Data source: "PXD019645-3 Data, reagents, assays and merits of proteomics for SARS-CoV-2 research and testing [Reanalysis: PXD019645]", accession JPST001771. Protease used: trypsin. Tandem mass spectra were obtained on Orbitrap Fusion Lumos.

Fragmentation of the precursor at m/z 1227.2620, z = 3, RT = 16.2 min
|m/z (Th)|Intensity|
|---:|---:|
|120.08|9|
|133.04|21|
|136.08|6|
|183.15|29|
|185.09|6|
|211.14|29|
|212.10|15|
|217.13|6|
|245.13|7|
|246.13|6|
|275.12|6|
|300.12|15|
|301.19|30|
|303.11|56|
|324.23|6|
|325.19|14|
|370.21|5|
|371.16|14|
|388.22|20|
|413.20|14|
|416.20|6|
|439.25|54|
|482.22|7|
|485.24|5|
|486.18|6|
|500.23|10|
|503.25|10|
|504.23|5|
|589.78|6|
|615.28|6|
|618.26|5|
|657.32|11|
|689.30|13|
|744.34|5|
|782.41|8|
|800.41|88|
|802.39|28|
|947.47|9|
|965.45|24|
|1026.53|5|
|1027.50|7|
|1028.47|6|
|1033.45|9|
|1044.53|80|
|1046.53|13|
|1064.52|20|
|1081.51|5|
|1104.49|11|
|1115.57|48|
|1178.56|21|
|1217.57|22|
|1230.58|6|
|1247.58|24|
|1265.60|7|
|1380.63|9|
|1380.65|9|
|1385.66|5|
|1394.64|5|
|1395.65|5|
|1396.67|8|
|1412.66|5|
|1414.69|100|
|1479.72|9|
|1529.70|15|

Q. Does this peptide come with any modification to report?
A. The answer is yes: carbamidomethylation on C3.

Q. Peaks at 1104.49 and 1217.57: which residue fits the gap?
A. Gap: 113.08 | Match: leucine or isoleucine (L/I) | Residue mass: 113.08

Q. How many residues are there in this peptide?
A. Its length is 35 residues.

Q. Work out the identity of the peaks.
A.
y3: 301.19
y4: 388.22
y5: 503.25
y8: 800.41
y9: 947.47
y10: 1044.53
y11: 1115.57
y12: 1230.58
y14: 1414.69
y15: 1529.70
b3: 303.11
b4: 416.20
b10: 1033.45
b11: 1104.49
b12: 1217.57
b13: 1380.63
b14: 1479.72
y4-H2O: 370.21
y5-H2O: 485.24
y8-H2O: 782.41
y10-H2O: 1026.53
y10-NH3: 1027.50
y14-H2O: 1396.67
a3: 275.12
internal-LP-CO: 183.15
internal-PS: 185.09
internal-LP: 211.14
internal-FP-CO: 217.13
internal-FP: 245.13
internal-DPS: 300.12
internal-PLL: 324.23
internal-PSDA: 371.16
internal-LDPS: 413.20
internal-PLLD: 439.25
internal-PSLDS: 500.23
internal-PPGDHN: 618.26
internal-PFPSLD: 657.32
immonium F: 120.08
immonium C(cam): 133.04
immonium Y: 136.08

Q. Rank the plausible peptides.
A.
- AAC(cam)LPPGDHNALYVNSFPLLDPSDAPFPSLDSPGK [near certain]